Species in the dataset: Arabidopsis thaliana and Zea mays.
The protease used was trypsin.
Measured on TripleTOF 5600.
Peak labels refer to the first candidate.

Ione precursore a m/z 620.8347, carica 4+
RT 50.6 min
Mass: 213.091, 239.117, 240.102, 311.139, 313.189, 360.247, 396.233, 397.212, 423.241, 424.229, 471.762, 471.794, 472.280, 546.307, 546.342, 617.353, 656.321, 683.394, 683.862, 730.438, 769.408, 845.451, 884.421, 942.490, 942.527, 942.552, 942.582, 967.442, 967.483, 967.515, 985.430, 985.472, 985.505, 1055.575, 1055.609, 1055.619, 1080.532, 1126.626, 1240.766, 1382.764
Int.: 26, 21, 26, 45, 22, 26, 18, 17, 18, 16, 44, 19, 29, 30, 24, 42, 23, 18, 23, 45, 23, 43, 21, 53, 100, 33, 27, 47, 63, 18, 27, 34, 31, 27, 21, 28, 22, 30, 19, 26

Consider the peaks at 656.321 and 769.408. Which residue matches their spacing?
The step is 113.087; leucine or isoleucine (L/I) has residue mass 113.084 and matches it.

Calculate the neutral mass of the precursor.
Neutral mass: 2479.310 Da; formula: (m/z − 1.00728) × 4.

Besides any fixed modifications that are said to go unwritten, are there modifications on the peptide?
No reportable modification.

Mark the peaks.
- y3 +GKR, 360.25
- y4 +W, 546.31
- y5 +A, 617.35
- y6 +I, 730.44
- y7 +D, 845.45
- y7²⁺, 423.24
- y8 +P, 942.53
- y8²⁺, 471.76
- y9 +L, 1055.61
- y10 +A, 1126.63
- y12 +QQ, 1382.76
- b6, 656.32
- b7 +I, 769.41
- b8 +D, 884.42
- b9 +T, 985.47
- y12-NH3²⁺, 683.39
- y17-H2O²⁺, 985.51
- b9-H2O, 967.48
- b10-H2O, 1080.53
- int. PD, 213.09
- int. QAL, 313.19
- int. ALPD, 397.21

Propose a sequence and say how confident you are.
{"NGALHYIDTIQQALPDIAWGKR": "99%"}